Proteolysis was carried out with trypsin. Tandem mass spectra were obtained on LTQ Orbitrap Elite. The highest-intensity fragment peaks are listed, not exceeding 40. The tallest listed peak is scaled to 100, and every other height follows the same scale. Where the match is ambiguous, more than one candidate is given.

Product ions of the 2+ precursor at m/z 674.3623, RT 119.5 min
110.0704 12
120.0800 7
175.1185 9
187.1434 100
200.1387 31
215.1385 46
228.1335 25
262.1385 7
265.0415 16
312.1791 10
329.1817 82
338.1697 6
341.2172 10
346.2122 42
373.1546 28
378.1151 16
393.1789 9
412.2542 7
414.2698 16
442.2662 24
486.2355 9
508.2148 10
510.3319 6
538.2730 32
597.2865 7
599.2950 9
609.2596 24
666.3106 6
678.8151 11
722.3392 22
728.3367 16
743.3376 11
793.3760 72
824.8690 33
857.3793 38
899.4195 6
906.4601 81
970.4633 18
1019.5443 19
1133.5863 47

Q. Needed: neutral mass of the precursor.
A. With 1.00728 as the proton mass, (m/z − 1.00728) × 2 = 1346.710 Da.

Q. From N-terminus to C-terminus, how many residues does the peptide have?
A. The peptide is 12 residues long.

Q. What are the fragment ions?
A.
262.14: y(2) +DK
393.18: y(3) +M
609.26: y(5) +TD
722.34: y(6) +I
793.38: y(7) +A
906.46: y(8) +I
1019.54: y(9) +I
1133.59: y(10) +N
215.14: b(2) +TL
329.18: b(3) +N
442.27: b(4) +I
187.14: a(2)
414.27: a(4)
200.14: int LN-CO
228.13: int LN
341.22: int LNI
412.25: int NIIA

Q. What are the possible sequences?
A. TLNIIAITDMDK
Chance of being right: 99%

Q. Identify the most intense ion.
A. At m/z 187.1434: a(2), corresponding to the first 2 residues (TL), charge 1+, minus CO.